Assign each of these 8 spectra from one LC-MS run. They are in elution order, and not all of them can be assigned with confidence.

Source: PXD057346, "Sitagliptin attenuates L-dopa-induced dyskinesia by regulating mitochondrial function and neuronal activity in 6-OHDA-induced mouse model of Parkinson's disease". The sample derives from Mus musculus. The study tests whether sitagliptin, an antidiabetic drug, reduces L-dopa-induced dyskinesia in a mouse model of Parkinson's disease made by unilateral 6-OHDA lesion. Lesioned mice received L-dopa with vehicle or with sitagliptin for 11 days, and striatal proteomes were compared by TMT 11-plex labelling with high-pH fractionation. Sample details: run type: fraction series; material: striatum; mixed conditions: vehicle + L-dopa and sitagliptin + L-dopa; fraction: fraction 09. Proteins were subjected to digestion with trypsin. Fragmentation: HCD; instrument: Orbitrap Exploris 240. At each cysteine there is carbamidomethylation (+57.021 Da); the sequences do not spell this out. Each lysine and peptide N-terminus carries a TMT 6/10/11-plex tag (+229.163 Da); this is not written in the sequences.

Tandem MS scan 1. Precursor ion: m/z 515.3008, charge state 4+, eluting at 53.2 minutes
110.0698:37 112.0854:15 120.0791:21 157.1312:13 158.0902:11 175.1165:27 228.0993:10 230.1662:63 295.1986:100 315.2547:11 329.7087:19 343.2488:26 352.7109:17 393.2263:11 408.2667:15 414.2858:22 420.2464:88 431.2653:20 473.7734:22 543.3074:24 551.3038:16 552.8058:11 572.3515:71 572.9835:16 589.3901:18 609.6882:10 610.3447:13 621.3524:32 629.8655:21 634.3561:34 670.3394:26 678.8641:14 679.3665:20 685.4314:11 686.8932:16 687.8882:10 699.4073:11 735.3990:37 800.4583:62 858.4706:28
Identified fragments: 175.1165 -> y1+ +R, 589.3901 -> y3+ +KG, 295.1986 -> y3++, 352.7109 -> y4++ +N[Deamidated], 473.7734 -> y6++ +IE, 629.8655 -> y9++ +GVR, 420.2464 -> y9+++, 858.4706 -> y14++, 343.2488 -> b1+ +L, 414.2858 -> b2+ +A, 572.3515 -> b4+ +TG, 685.4314 -> b5+ +L, 800.4583 -> b6+ +D, 735.3990 -> b12++, 609.6882 -> b13+++ +K, 158.0902 -> y1-NH3+, 543.3074 -> y7-NH3++, 621.3524 -> y9-NH3++, 678.8641 -> y10-NH3++, 315.2547 -> a1+, 112.0854 -> imm. R-NH3, 230.1662 -> cleaved tag, 679.3665 -> y10-NH3++ iso1
Candidate peptides: {"LATGLDGVRIEN[Deamidated]KGR": 0.99}

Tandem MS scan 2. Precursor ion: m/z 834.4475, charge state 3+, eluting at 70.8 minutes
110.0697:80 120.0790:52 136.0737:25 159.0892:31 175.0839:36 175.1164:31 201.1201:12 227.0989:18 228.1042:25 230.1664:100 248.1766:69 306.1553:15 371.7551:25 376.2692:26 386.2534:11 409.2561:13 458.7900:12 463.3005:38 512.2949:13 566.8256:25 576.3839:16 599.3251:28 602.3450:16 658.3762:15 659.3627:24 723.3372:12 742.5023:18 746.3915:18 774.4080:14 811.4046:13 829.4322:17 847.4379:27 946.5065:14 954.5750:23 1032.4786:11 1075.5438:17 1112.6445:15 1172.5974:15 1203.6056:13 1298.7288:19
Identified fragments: 175.1164 -> y1+ +R, 742.5023 -> y4+ +KLP, 371.7551 -> y4++, 954.5750 -> y6+ +PD, 1112.6445 -> y8+ +GT, 1298.7288 -> y9+ +W, 512.2949 -> b3+ +GPQ, 599.3251 -> b4+ +S, 746.3915 -> b5+ +F, 847.4379 -> b6+ +T, 946.5065 -> b7+ +V, 1075.5438 -> b8+ +E, 1203.6056 -> b9+ +Q, 829.4322 -> b6-H2O+, 120.0790 -> imm. F, 159.0892 -> imm. W, 230.1664 -> cleaved tag
Candidate peptides: {"GPQSFTVEQWGTPDKLPR": 0.99}

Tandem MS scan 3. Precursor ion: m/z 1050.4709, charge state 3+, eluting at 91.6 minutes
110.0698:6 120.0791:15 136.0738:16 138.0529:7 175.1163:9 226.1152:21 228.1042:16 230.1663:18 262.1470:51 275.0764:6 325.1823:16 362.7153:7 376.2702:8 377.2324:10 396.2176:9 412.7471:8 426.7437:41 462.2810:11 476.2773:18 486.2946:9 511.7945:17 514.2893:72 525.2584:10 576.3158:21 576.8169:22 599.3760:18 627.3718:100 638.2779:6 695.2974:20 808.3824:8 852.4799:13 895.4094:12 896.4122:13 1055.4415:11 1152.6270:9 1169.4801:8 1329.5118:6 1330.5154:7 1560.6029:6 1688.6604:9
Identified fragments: 175.1163 -> y1+ +R, 262.1470 -> y2+ +S, 638.2779 -> y5+ +NFD, 695.2974 -> y6+ +G, 808.3824 -> y7+ +L, 895.4094 -> y8+ +S, 1055.4415 -> y9+ +C, 1169.4801 -> y10+ +N, 1329.5118 -> y11+ +C, 377.2324 -> b1+ +F, 514.2893 -> b2+ +H, 627.3718 -> b3+ +I, 362.7153 -> b4++ +P, 852.4799 -> b5+ +Q, 426.7437 -> b5++, 476.2773 -> b6++ +V, 511.7945 -> b7++ +A, 576.3158 -> b8++ +E, 486.2946 -> a2+, 599.3760 -> a3+, 226.1152 -> PQ internal, 275.0764 -> CN internal, 325.1823 -> PQV internal, 396.2176 -> PQVA internal, 525.2584 -> PQVAE internal, 110.0698 -> imm. H, 120.0791 -> imm. F, 136.0738 -> imm. Y, 230.1663 -> cleaved tag, 576.8169 -> b8++ iso1, 896.4122 -> y8+ iso1, 1330.5154 -> y11+ iso1
Candidate peptides: {"FHIPQVAEFYGATECNCSLGNFDSR isolated at M+1": 0.75}

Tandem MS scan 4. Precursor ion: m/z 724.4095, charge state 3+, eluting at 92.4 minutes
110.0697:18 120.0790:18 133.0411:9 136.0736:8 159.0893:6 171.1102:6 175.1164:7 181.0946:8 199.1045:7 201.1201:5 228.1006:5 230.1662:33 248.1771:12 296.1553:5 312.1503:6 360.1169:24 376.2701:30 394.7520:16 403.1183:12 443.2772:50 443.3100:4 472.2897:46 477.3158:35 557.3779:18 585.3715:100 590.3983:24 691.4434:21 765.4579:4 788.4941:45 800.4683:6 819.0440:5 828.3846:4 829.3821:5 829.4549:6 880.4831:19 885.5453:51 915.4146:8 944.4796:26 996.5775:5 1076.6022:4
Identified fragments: 376.2701 -> y1+ +K, 477.3158 -> y2+ +T, 590.3983 -> y3+ +I, 691.4434 -> y4+ +T, 788.4941 -> y5+ +P, 394.7520 -> y5++, 885.5453 -> y6+ +P, 443.2772 -> y6++, 472.2897 -> b2+ +IE, 585.3715 -> b3+ +I, 829.4549 -> b5+ +PM[Oxidation], 944.4796 -> b6+ +D, 996.5775 -> y7-NH3+, 765.4579 -> b5-CH4SO+, 880.4831 -> b6-CH4SO+, 557.3779 -> a3+, 171.1102 -> PT-CO internal, 181.0946 -> PT-H2O internal, 199.1045 -> PT internal, 296.1553 -> PPT internal, 360.1169 -> PM[Oxidation]D internal, 230.1662 -> cleaved tag
Candidate peptides: {"IEIPM[Oxidation]DLTQPPTITK": 0.98}

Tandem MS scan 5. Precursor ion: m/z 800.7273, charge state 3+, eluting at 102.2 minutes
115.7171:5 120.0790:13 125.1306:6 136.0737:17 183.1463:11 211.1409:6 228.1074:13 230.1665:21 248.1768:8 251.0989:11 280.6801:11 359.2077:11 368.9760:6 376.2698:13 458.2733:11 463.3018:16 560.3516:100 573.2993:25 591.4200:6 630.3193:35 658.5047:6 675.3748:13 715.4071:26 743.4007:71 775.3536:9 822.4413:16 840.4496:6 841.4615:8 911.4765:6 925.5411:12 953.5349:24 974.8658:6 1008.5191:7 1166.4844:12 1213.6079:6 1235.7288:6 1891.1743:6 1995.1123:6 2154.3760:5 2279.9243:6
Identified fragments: 376.2698 -> y1+ +K, 463.3018 -> y2+ +S, 560.3516 -> y3+ +P, 280.6801 -> y3++, 675.3748 -> y4+ +D, 822.4413 -> y5+ +F, 359.2077 -> b1+ +E, 458.2733 -> b2+ +V, 573.2993 -> b3+ +N[Deamidated], 630.3193 -> b4+ +G, 743.4007 -> b5+ +L, 840.4496 -> b6+ +P, 953.5349 -> b7+ +I, 1213.6079 -> b9+ +ME, 715.4071 -> a5+, 925.5411 -> a7+, 183.1463 -> LP-CO internal, 211.1409 -> LP internal, 120.0790 -> imm. F, 136.0737 -> imm. Y, 230.1665 -> cleaved tag
Candidate peptides: {"EVN[Deamidated]GLPIMESN[Deamidated]YFDPSK": 0.95, "EVN[Deamidated]GLPIMESNYFDPSK isolated at M+1": 0.05}
The 1 Da shift has two readings: isotope or deamidation.

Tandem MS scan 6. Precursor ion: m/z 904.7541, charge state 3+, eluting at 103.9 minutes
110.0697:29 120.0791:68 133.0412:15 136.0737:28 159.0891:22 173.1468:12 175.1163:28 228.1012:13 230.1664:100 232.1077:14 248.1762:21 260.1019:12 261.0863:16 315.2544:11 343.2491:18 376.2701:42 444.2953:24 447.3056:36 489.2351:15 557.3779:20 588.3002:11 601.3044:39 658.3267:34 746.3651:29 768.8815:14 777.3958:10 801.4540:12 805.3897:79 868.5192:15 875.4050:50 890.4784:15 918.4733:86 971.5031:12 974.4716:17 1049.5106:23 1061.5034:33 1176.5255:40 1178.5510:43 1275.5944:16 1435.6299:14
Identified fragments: 175.1163 -> y1+ +R, 489.2351 -> y4+ +NAE, 588.3002 -> y5+ +V, 746.3651 -> y7+ +SA, 875.4050 -> y8+ +E, 974.4716 -> y9+ +V, 1061.5034 -> y10+ +S, 1176.5255 -> y11+ +D, 1275.5944 -> y12+ +V, 1435.6299 -> y13+ +C, 601.3044 -> b5+, 658.3267 -> b6+ +G, 805.3897 -> b7+ +F, 918.4733 -> b8+ +L, 1049.5106 -> b9+ +M, 1178.5510 -> b10+ +E, 777.3958 -> a7+, 890.4784 -> a8+, 232.1077 -> VC-CO internal, 260.1019 -> VC internal, 261.0863 -> ME internal, 120.0791 -> imm. F, 133.0412 -> imm. C(cam), 230.1664 -> cleaved tag
Candidate peptides: {"AGAGN[Deamidated]GFLMEVCVDSVESAVNAER": 0.95}

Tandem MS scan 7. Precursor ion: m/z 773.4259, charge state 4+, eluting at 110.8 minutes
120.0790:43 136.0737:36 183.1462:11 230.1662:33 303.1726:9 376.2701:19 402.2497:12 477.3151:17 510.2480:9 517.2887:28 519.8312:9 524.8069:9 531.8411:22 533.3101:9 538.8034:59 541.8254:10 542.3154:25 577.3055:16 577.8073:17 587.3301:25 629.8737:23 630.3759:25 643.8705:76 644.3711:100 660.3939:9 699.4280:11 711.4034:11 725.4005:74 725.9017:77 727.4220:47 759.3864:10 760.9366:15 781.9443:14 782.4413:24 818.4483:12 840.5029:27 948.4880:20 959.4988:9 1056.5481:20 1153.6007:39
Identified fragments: 303.1726 -> y2+ +QR, 759.3864 -> y6+, 959.4988 -> y8+ +SL, 1056.5481 -> y9+ +P, 1153.6007 -> y10+ +P, 577.3055 -> y10++, 402.2497 -> b3++ +KTD, 538.8034 -> b5++ +LC, 587.3301 -> b6++ +P, 643.8705 -> b7++ +I, 725.4005 -> b8++ +Y, 781.9443 -> b9++ +I, 510.2480 -> PPSLD internal, 120.0790 -> imm. F, 136.0737 -> imm. Y, 230.1662 -> cleaved tag, 577.8073 -> y10++ iso1, 644.3711 -> b7++ iso1, 725.9017 -> b8++ iso1, 782.4413 -> b9++ iso1
Candidate peptides: {"KTDLCPIYIFVQPPSLDVLEQR isolated at M+1": 0.98}

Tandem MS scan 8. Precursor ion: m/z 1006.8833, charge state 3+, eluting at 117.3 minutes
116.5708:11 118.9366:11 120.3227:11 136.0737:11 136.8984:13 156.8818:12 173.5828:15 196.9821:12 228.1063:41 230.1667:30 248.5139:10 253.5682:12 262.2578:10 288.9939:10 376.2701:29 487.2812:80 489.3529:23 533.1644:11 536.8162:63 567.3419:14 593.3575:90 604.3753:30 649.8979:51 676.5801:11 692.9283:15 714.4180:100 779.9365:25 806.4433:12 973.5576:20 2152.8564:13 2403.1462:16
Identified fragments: 376.2701 -> y1+ +K, 489.3529 -> y2+ +L, 604.3753 -> y3+ +D, 973.5576 -> b5+, 487.2812 -> b5++, 536.8162 -> b6++ +V, 593.3575 -> b7++ +I, 649.8979 -> b8++ +I, 714.4180 -> b9++ +E, 779.9365 -> b10++ +M, 230.1667 -> cleaved tag
Candidate peptides: {"DKGVDVIIEMLANENLSN[Deamidated]DLK": 0.60, "DKGVDVIIEMLANENLSNDLK isolated at M+1": 0.25}
The 1 Da shift has two readings: isotope or deamidation.